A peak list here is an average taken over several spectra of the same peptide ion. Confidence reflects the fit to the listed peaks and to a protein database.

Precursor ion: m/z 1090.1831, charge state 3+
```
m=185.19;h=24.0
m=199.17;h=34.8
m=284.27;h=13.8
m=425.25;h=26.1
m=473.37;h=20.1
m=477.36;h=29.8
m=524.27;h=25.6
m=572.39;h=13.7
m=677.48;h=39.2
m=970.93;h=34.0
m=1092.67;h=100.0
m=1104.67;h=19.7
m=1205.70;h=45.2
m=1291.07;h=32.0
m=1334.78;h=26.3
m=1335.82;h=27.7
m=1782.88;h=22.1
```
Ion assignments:
477.36 → y4+
677.48 → y6+
1092.67 → y10+
1205.70 → y11+
1334.78 → y12+
1782.88 → y16+
970.93 → y18++
1291.07 → y25++
473.37 → b4+
Best match: EVEDSELADVAAVSAGNNYEIGNMIAEAMKK
Confidence: 90%
Calculated mass: 3267.5275 Da
Intensity explained: 65%
Bond coverage: 9 of 30
Residues whose order the peaks leave open: E1-D4, S5-E6, L7-V13, S14-A15, G16-Y19, G22-I25, A26-E27, A28-K31

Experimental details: The sample is from Zea mays. Fragmentation mode: HCD. Low-resolution MS/MS; allow 0.5 m/z on fragment masses.